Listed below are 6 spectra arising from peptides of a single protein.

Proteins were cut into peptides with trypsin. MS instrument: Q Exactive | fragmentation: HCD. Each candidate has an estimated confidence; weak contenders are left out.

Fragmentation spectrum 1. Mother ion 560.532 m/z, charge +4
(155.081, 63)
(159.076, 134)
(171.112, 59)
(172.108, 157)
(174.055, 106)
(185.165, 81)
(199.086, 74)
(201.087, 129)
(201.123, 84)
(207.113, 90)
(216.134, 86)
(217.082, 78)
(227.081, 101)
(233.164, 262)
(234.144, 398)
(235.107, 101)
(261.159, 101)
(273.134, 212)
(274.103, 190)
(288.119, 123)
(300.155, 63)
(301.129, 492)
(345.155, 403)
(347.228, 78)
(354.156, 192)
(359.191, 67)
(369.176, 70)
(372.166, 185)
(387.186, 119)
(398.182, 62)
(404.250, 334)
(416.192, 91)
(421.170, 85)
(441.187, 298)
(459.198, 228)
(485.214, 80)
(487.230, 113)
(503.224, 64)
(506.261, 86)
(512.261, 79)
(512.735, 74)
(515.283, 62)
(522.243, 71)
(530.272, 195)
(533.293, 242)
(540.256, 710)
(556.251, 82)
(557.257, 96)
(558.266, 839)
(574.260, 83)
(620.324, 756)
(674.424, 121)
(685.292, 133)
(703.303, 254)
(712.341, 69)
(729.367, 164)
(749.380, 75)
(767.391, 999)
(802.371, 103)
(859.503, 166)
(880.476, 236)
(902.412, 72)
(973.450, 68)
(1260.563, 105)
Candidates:
1) HYASVPGW[+3.9949]ASAEVIFSEGLSK - strong, 90%
Fragment annotation:
  234.144 y2
  347.228 y3
  404.250 y4
  533.293 y5
  620.324 y6
  767.391 y7
  880.476 y8
  301.129 b2
  372.166 b3
  459.198 b4
  558.266 b5
  712.341 b7
  902.412 b8
  973.450 b9
  487.230 b9^2
  1260.563 b12
  216.134 y2-H2O
  515.283 y5-H2O
  749.380 y7-H2O
  354.156 b3-H2O
  441.187 b4-H2O
  540.256 b5-H2O
  557.257 b11-H2O^2
  273.134 a2
  530.272 a5
  155.081 PG internal
  159.076 AS internal
  171.112 GL internal
  201.087 AE internal
  201.123 LS internal
  207.113 YA-CO internal
  217.082 SE internal
  233.164 IF-CO internal
  235.107 YA internal
  261.159 IF internal
  274.103 SEG internal
  288.119 SAE internal
  300.155 AEV internal
  345.155 PGW[+3.9949] internal
  387.186 SAEV internal
  416.192 PGW[+3.9949]A internal
  421.170 FSEG internal
  503.224 PGW[+3.9949]AS internal
  574.260 PGW[+3.9949]ASA internal

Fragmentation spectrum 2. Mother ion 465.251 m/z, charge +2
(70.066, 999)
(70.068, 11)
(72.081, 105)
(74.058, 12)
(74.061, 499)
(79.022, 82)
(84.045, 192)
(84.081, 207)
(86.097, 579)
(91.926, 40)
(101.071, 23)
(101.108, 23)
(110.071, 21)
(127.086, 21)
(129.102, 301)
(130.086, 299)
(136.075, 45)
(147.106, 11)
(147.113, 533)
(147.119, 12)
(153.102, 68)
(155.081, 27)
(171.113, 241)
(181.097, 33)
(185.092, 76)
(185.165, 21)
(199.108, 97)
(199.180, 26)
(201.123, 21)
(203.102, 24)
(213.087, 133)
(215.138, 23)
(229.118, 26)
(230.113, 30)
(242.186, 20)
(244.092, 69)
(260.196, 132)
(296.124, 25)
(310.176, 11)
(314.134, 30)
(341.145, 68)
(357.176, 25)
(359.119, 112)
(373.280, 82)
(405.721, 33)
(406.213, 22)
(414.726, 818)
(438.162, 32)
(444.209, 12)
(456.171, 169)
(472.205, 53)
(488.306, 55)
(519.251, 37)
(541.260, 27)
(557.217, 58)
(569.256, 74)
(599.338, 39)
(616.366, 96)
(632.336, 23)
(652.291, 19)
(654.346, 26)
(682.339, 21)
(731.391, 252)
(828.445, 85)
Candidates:
1) TPDQDLLK - very strong, 99%
Fragment annotation:
  147.113 y1
  260.196 y2
  373.280 y3
  488.306 y4
  616.366 y5
  731.391 y6
  828.445 y7
  414.726 y7^2
  199.108 b2
  314.134 b3
  557.217 b5
  129.102 y1-H2O
  130.086 y1-NH3
  242.186 y2-H2O
  599.338 y5-NH3
  405.721 y7-H2O^2
  406.213 y7-NH3^2
  181.097 b2-H2O
  296.124 b3-H2O
  652.291 b6-H2O
  74.061 a1
  171.113 a2
  185.092 PD-CO internal
  201.123 DL-CO internal
  213.087 PD internal
  229.118 DL internal
  244.092 DQ internal
  341.145 PDQ internal
  357.176 QDL internal
  359.119 DQD internal
  456.171 PDQD internal
  472.205 DQDL internal
  569.256 PDQDL internal
  682.339 PDQDLL internal
  70.066 immonium P
  84.045 immonium Q-NH3
  84.081 immonium K-NH3
  86.097 immonium L/I
  101.071 immonium Q
  101.108 immonium K

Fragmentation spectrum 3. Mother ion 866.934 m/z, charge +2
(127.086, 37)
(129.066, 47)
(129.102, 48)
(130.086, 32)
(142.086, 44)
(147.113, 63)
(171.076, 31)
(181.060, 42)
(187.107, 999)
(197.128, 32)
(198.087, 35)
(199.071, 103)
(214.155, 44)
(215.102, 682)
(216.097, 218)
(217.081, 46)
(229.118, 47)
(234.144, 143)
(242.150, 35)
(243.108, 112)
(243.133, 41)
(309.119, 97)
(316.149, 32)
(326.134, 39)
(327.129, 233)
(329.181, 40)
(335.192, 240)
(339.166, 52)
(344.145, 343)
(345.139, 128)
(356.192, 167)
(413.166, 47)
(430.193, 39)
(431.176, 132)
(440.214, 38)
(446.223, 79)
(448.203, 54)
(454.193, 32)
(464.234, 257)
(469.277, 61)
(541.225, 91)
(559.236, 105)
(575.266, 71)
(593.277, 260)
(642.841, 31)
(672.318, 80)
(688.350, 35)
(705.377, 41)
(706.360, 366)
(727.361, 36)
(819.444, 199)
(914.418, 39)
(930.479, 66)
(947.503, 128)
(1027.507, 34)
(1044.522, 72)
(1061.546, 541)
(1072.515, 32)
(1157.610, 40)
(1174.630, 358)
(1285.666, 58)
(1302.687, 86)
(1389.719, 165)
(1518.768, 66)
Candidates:
1) DVESQINQILQ[+0.9840]ETSK - very strong, 99%
Fragment annotation:
  147.113 y1
  234.144 y2
  335.192 y3
  464.234 y4
  593.277 y5
  706.360 y6
  819.444 y7
  947.503 y8
  1061.546 y9
  1174.630 y10
  1302.687 y11
  1389.719 y12
  1518.768 y13
  215.102 b2
  344.145 b3
  431.176 b4
  559.236 b5
  672.318 b6
  914.418 b8
  1027.507 b9
  129.102 y1-H2O
  130.086 y1-NH3
  446.223 y4-H2O
  575.266 y5-H2O
  688.350 y6-H2O
  930.479 y8-NH3
  1044.522 y9-NH3
  1157.610 y10-NH3
  1285.666 y11-NH3
  642.841 y11-H2O^2
  326.134 b3-H2O
  413.166 b4-H2O
  541.225 b5-H2O
  187.107 a2
  316.149 a3
  198.087 SQ-H2O internal
  199.071 ES-H2O internal
  214.155 QI-CO internal
  216.097 SQ internal
  217.081 ES internal
  229.118 VE internal
  242.150 QI internal
  243.108 NQ internal
  243.133 LQ[+0.9840] internal
  327.129 ESQ-H2O internal
  329.181 SQI internal
  345.139 ESQ internal
  356.192 QIN internal
  469.277 INQI internal

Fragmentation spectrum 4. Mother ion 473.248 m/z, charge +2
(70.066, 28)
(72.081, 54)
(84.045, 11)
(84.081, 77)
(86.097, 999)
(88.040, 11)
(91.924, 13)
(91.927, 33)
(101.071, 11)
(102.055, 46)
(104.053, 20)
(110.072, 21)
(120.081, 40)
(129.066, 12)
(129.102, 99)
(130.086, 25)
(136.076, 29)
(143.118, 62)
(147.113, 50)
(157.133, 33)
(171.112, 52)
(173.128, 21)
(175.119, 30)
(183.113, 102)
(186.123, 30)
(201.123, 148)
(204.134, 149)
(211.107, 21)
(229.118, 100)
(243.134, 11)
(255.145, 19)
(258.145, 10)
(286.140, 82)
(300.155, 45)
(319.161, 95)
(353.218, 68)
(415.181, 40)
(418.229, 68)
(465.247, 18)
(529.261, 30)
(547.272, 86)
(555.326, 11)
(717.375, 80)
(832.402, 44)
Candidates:
1) LN[+0.9840]GIEVDGK - very strong, 99%
Fragment annotation:
  147.113 y1
  204.134 y2
  319.161 y3
  418.229 y4
  547.272 y5
  717.375 y7
  832.402 y8
  229.118 b2
  286.140 b3
  129.102 y1-H2O
  130.086 y1-NH3
  186.123 y2-H2O
  529.261 y5-H2O
  211.107 b2-H2O
  201.123 a2
  258.145 a3
  143.118 GI-CO internal
  171.112 GI internal
  243.134 IE internal
  300.155 GIE internal
  415.181 N[+0.9840]GIE internal
  72.081 immonium V
  84.045 immonium E-H2O
  84.081 immonium K-NH3
  86.097 immonium L/I
  88.040 immonium D
  102.055 immonium E

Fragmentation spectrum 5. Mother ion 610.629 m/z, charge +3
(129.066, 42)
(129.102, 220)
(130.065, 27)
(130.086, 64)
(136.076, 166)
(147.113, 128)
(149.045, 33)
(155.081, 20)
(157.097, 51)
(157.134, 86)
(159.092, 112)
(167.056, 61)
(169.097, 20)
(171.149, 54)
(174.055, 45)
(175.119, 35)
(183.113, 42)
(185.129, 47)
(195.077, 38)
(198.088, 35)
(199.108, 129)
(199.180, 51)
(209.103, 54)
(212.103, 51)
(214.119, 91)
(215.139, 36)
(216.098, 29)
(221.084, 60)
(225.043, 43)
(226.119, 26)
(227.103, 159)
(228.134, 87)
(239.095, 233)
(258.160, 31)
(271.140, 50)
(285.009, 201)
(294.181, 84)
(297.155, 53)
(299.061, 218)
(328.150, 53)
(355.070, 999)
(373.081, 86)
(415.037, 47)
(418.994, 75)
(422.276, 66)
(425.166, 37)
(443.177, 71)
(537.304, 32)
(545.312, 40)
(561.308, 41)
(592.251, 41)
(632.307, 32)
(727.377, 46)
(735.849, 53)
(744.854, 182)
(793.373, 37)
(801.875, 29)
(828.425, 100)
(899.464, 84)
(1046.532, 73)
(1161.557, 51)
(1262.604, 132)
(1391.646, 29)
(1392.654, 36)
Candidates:
1) AGVNPETDFATW[+3.9949]DKFK - strong, 90%
Fragment annotation:
  147.113 y1
  294.181 y2
  422.276 y3
  537.304 y4
  727.377 y5
  828.425 y6
  899.464 y7
  1046.532 y8
  1161.557 y9
  1262.604 y10
  1391.646 y11
  744.854 y12^2
  801.875 y13^2
  129.066 b2
  228.134 b3
  129.102 y1-H2O
  130.086 y1-NH3
  735.849 y12-H2O^2
  271.140 GVN internal
  328.150 PET internal
  443.177 PETD internal
  159.092 immonium W
  1392.654 y11 13C

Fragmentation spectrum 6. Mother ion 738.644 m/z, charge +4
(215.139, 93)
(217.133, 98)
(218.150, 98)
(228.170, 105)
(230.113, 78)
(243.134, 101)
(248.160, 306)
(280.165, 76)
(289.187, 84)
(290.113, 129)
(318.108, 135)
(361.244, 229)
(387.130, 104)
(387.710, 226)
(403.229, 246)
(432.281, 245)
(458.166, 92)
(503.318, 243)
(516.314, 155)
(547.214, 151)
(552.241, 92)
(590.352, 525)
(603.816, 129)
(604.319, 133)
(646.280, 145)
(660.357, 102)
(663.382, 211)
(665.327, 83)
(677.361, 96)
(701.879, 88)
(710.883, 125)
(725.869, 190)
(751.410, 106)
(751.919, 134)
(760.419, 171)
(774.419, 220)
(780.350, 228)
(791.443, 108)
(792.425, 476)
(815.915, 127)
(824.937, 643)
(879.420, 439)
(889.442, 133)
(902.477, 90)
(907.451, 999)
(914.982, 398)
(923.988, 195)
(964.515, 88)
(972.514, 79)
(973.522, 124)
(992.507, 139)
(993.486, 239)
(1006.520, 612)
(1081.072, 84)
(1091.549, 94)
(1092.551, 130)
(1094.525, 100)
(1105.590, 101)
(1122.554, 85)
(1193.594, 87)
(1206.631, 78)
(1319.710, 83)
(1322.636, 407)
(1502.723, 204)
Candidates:
1) VVKPFTDANPHITVEPTVVDW[+15.9949]SAALTK - strong, 90%
Fragment annotation:
  248.160 y2
  361.244 y3
  432.281 y4
  503.318 y5
  590.352 y6
  792.425 y7
  907.451 y8
  1006.520 y9
  1105.590 y10
  972.514 b9
  1206.631 b11
  603.816 b11^2
  1319.710 b12
  660.357 b12^2
  710.883 b13^2
  760.419 b14^2
  824.937 b15^2
  923.988 b17^2
  973.522 b18^2
  774.419 y7-H2O
  387.710 y7-H2O^2
  889.442 y8-H2O
  701.879 b13-H2O^2
  751.410 b14-H2O^2
  914.982 b17-H2O^2
  964.515 b18-H2O^2
  215.139 IT internal
  228.170 VK internal
  230.113 SAA internal
  290.113 W[+15.9949]S internal
  318.108 DW[+15.9949] internal
  646.280 PFTDAN internal
  677.361 PHITVE internal
  604.319 b11^2 13C

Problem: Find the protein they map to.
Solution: Extracellular solute-binding protein family 1 (Cthe_1020, A3DE73, Acetivibrio thermocellus).

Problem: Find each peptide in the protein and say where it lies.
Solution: TPDQDLLK (62-69), VVKPFTDANPHITVEPTVVDWSAALTK (70-96), AGVNPETDFATWDKFK (177-192), LNGIEVDGK (198-206), HYASVPGWASAEVIFSEGLSK (402-422), DVESQINQILQETSK (445-459).

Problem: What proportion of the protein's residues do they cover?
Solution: The protein has 459 residues and they cover 96 of them (21%).